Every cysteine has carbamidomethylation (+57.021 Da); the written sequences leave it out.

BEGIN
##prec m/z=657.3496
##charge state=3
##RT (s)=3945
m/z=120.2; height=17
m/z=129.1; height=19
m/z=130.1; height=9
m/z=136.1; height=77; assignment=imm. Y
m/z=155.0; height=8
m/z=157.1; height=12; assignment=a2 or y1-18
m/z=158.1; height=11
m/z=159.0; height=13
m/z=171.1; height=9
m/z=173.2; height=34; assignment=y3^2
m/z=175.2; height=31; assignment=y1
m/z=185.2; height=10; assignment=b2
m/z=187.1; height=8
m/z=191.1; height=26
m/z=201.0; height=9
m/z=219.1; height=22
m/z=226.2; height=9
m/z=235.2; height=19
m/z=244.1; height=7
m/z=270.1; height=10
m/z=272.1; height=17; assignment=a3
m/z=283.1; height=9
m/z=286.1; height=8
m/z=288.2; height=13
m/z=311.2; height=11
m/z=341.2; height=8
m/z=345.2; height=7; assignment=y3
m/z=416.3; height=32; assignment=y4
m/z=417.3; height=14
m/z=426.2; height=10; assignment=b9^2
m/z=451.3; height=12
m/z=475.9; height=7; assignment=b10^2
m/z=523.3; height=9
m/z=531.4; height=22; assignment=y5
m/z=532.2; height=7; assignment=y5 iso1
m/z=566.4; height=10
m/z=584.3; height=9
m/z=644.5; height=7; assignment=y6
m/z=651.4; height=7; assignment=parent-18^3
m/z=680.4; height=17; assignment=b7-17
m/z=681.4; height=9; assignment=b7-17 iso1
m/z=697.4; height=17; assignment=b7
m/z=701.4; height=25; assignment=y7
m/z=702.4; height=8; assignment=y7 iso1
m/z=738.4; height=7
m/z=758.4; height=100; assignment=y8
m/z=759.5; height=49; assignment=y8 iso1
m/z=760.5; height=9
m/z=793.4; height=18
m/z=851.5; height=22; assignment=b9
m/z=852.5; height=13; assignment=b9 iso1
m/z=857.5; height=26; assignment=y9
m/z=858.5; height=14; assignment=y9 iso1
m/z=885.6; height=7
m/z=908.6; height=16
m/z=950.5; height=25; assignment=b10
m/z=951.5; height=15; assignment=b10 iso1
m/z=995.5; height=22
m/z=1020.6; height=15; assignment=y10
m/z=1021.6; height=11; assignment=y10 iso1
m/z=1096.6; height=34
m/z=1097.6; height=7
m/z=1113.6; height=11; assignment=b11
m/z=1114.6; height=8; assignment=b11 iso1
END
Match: IADKPGDPGVYVGGIDALGR
Confidence: almost certain
Theoretical neutral mass: 1969.0269 Da | Bonds covered: 12 of 19 | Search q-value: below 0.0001 | Protein: DNA 3'-5' helicase (MSMEG_1255, A0QRV8) | Species: Mycolicibacterium smegmatis | Observed mass: 1969.027 Da | Order not shown by the fragments: I1-A2, D3-D7, P8-G9, L18-G19

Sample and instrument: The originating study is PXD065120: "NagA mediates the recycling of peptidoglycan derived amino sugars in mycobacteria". Species of origin: Mycolicibacterium smegmatis. The sample: material: whole cells; medium: Middlebrook 7H9; time: mid-exponential phase (OD600 0.8); genotype: wild type. The protease used was trypsin. Data were collected on Orbitrap Fusion. Fragment tolerance: 0.5 m/z.